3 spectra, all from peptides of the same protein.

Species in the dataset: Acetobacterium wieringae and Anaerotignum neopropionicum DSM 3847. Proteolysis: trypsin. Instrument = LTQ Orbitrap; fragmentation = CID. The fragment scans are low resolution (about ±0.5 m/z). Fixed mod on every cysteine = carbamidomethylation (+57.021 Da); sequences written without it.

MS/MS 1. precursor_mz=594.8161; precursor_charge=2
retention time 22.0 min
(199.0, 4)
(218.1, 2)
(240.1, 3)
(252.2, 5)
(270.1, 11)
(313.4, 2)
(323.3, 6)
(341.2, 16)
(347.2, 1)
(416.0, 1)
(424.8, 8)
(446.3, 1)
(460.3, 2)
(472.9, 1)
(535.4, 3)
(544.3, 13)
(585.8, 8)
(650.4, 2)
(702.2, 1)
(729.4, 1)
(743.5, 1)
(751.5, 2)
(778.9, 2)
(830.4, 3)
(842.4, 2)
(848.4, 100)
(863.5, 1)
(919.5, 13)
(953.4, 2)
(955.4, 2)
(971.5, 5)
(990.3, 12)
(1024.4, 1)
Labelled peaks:
y(2) +AK: 218.1
y(3) +E: 347.2
y(4) +V: 446.3
y(8): 848.4
y(8) 2+: 424.8
y(9) +A: 919.5
y(10) +A: 990.3
y(11) 2+ +P: 544.3
b(2) +TP: 199.0
b(3) +A: 270.1
b(4) +A: 341.2
b(9): 842.4
b(10) +E: 971.5
y(8)-H2O: 830.4
y(11)-H2O 2+: 535.4
b(3)-H2O: 252.2
b(4)-H2O: 323.3
b(10)-H2O: 953.4
precursor-H2O 2+: 585.8
First choice: TPAAPTGFVEAK (prob. 0.99)

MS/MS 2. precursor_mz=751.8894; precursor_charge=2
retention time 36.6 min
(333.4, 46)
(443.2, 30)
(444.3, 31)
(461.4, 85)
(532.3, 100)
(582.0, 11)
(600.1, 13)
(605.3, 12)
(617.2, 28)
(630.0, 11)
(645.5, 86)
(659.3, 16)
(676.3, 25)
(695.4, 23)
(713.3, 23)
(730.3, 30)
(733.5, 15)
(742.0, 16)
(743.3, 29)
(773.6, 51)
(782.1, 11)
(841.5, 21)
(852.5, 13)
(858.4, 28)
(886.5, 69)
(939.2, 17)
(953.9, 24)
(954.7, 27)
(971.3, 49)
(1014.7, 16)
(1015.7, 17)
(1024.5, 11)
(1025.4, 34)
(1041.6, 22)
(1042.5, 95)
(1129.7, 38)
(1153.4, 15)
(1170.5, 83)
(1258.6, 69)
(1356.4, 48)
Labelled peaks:
y(2) +WK: 333.4
y(3) +Q: 461.4
y(4) +A: 532.3
y(5) +L: 645.5
y(6) +Q: 773.6
y(7) +L: 886.5
y(8) +E: 1015.7
y(9) +N: 1129.7
y(10) +E: 1258.6
y(10) 2+: 630.0
y(11) 2+ +M: 695.4
b(5): 617.2
b(6) +L: 730.3
b(7) +Q: 858.4
b(8) +L: 971.3
b(9) +A: 1042.5
b(10) +Q: 1170.5
b(11) +W: 1356.4
y(3)-H2O: 443.2
b(5)-NH3: 600.1
b(6)-NH3: 713.3
b(9)-H2O: 1024.5
b(10)-NH3: 1153.4
First choice: IMENELQLAQWK (prob. 0.99)

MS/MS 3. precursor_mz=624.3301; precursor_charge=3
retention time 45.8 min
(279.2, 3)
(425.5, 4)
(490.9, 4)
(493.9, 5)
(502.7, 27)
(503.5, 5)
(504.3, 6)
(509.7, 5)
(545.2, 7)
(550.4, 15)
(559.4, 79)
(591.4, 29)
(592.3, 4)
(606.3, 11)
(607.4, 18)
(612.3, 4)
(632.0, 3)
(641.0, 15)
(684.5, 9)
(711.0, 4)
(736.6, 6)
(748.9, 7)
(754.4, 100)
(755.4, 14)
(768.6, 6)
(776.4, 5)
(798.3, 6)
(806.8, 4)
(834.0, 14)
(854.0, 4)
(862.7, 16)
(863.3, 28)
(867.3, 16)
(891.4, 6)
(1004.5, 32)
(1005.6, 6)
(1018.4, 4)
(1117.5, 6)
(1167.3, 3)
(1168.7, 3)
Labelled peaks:
y(4): 504.3
y(5) +S: 591.4
y(6) +Y: 754.4
y(7) +L: 867.3
y(8) 2+ +L: 490.9
b(7): 776.4
b(8) +D: 891.4
b(9) +L: 1004.5
b(9) 2+: 502.7
b(10) +L: 1117.5
b(10) 2+: 559.4
b(11) 2+ +Y: 641.0
b(12) 2+ +S: 684.5
b(13) 2+ +E: 748.9
b(14) 2+ +V: 798.3
b(15) 2+ +E: 863.3
b(9)-H2O 2+: 493.9
b(10)-H2O 2+: 550.4
b(15)-H2O 2+: 854.0
y(5) 13C: 592.3
y(6) 13C: 755.4
b(9) 13C: 1005.6
First choice: VTHPEIVDLLYSEVEK (prob. 0.99)

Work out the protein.
2,3-diketo-L-gulonate-binding periplasmic protein YiaO (yiaO_1, A0A136WHI4, Anaerotignum neopropionicum).

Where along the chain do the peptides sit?
TPAAPTGFVEAK (35-46), IMENELQLAQWK (205-216), VTHPEIVDLLYSEVEK (351-366).

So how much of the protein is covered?
11% of the protein: 40 of 378 residues.